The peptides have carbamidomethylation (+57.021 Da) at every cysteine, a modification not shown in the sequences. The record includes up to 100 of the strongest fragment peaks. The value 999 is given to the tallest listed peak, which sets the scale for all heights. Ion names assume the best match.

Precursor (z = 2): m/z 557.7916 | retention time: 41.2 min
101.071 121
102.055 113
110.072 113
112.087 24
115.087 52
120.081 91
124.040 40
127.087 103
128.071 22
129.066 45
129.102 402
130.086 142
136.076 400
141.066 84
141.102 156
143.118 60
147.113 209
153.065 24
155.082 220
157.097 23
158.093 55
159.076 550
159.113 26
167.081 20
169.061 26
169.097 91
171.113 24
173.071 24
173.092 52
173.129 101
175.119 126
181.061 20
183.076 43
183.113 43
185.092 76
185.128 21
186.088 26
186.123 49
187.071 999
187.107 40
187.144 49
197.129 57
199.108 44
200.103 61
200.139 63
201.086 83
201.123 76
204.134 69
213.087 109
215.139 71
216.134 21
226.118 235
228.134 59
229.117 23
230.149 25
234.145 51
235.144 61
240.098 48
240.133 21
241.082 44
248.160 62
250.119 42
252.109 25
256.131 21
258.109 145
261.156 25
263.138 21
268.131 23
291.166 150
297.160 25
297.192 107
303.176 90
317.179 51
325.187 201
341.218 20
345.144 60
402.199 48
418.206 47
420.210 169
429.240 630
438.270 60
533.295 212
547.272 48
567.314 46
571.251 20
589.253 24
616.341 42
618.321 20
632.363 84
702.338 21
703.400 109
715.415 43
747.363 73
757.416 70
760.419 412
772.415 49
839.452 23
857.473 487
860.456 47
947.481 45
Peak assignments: 147.113 [y1 +K], 234.145 [y2 +S], 291.166 [y3 +G], 420.210 [y4 +E], 533.295 [y5 +I], 632.363 [y6 +V], 703.400 [y7 +A], 760.419 [y8 +G], 857.473 [y9 +P], 429.240 [y9^2+], 187.071 [b2 +DA], 258.109 [b3 +A], 129.102 [y1-18], 130.086 [y1-17], 216.134 [y2-18], 402.199 [y4-18], 169.061 [b2-18], 240.098 [b3-18], 159.076 [a2], 101.071 [internal GA-28], 127.087 [internal PG-28], 129.066 [internal GA], 141.102 [internal AP-28], 143.118 [internal AV-28], 155.082 [internal PG], 169.097 [internal AP], 171.113 [internal AV], 226.118 [internal APG], 228.134 [internal GAV], 240.133 [internal AAP], 325.187 [internal PGAV], 341.218 [internal GAVI], 438.270 [internal PGAVI], 567.314 [internal PGAVIE], 102.055 [imm(E)]
Likeliest peptide: DAAPGAVIEGSK (very strong)
Modified residues: none
Formula: C47H79N13O18
Calculated monoisotopic mass: 1113.5666 Da
Mass error: +1.8 ppm
Share of listed intensity explained: 65%
Backbone bonds with an ion: 10 of 11
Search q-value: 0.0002
Protein's organism: Chlorella vulgaris
Neutral mass: 1113.569 Da
Residues the ladder does not order: D1-A2

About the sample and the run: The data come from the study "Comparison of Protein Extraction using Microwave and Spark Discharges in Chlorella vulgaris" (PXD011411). Organism(s): Chlorella vulgaris. Experimental condition: material: whole cells; treatment: spark discharge; extract: pellet; time: directly processed. Digested with trypsin. Recorded with HCD fragmentation (instrument: Q Exactive).